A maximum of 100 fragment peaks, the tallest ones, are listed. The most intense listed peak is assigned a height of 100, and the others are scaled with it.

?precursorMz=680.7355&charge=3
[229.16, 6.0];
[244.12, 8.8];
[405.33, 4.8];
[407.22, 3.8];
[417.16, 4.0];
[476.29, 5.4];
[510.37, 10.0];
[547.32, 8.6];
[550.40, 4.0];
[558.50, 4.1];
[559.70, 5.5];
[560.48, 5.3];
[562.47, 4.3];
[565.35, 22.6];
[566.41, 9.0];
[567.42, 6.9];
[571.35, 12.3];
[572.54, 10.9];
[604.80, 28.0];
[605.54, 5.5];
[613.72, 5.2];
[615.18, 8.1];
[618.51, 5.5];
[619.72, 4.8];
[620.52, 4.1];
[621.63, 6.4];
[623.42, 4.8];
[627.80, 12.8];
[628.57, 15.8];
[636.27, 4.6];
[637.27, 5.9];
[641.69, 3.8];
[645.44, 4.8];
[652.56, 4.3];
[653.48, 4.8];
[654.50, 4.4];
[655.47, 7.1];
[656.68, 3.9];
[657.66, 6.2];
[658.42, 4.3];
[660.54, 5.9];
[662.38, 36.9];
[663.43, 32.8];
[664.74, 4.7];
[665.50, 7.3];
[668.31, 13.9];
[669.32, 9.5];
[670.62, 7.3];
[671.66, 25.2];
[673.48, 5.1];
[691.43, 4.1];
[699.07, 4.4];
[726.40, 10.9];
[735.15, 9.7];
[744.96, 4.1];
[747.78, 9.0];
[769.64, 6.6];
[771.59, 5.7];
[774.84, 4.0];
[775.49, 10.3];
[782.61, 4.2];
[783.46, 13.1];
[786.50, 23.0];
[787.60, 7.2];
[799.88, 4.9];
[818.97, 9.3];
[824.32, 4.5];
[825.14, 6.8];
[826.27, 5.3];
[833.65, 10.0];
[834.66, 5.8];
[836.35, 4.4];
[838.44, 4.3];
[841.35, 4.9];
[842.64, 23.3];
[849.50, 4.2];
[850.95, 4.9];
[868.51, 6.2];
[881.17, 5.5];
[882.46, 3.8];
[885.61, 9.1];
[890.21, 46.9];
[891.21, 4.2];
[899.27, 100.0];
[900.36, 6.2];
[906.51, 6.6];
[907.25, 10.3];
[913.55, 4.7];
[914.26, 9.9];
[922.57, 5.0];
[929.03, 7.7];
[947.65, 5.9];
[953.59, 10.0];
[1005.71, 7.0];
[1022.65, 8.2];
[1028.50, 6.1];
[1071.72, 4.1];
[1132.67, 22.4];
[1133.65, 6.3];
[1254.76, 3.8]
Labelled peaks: {"y2": 244.12, "b10++ or y10++": 571.35, "b11++": 627.80, "y6": 673.48, "b13-NH3++ or b13-H2O++": 726.40, "b13++": 735.15, "b7": 771.59, "y7": 786.50, "y7 iso1": 787.60, "b15-H2O++": 833.65, "b15++": 842.64, "b16-H2O++": 890.21, "b16++": 899.27, "b9": 1028.50, "b11": 1254.76}
Leading candidate: KIESSILEQLIITNTIPK
Probability: 99%
Mods: none | Precursor mass error: -1.5 ppm | Intensity explained: 30% | Bonds covered: 7 of 17 | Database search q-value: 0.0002 | Observed mass: 2039.185 Da

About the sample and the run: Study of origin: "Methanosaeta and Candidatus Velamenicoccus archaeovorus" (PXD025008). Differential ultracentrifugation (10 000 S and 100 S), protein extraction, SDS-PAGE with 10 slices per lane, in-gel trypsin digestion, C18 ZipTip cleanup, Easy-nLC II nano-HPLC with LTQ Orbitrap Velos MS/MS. Sample details: run type: fraction series; organism: Methanosaeta and Candidatus Velamenicoccus archaeovorus (enrichment culture); material: cells; medium: methanogenic medium with limonene as carbon source; extract: 10 000 S pellet (10kS cells); fraction: gel slice 01. Proteins were subjected to digestion with trypsin. Instrument and fragmentation method: LTQ Orbitrap Velos, CID. The fragment scans are low resolution (about ±0.5 m/z).